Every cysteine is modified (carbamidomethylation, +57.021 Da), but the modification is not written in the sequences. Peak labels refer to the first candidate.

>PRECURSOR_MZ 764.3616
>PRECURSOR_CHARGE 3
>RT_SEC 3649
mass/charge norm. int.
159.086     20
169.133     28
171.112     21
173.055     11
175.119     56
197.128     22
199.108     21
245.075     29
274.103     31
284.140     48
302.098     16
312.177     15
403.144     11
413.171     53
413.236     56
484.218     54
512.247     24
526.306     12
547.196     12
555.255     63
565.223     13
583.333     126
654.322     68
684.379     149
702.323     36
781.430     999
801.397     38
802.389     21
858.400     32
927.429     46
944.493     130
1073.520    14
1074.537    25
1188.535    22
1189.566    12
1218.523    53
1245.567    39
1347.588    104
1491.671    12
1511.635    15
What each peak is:
169.133 → a2
171.112 → internal GI
173.055 → internal GD
175.119 → y1
197.128 → b2
199.108 → internal PT
245.075 → internal DE
274.103 → internal TGD
284.140 → internal PW
302.098 → internal GDE
312.177 → y2
403.144 → internal TGDE
484.218 → internal PWEA
512.247 → b4
526.306 → y4
555.255 → internal PWEAA
583.333 → y5
654.322 → b6
684.379 → y6
702.323 → internal PWEAAF
781.430 → y7
801.397 → b7
858.400 → b8
927.429 → b9-H2O
944.493 → y8
1073.520 → y9
1218.523 → b12
1245.567 → y11
1347.588 → b13
Possible peptides:
#1 VPWEAAFGSTGDEYPTGITHR 99%
Matched intensity: 90% | Bonds covered: 14 of 20 | Source protein: TauD/TfdA-like domain-containing protein (SMACR_05138, A0A8S8ZUR4) | Location: 345-365 | Measured neutral mass: 2290.063 Da | Residues whose order the peaks leave open: V1-P2, W3-E4, S9-T10, G11-D12, I18-T19

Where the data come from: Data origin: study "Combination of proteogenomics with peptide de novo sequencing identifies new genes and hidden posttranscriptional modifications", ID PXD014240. Sample source (organism): Sordaria macrospora. Sample details: strain: R19027 (wild type); genotype: wild type; genome: PRJNA391581; material: mycelium; time: 7 days; medium: BMM liquid medium; method: trypsin digestion, pH 8. Digestion was done with trypsin.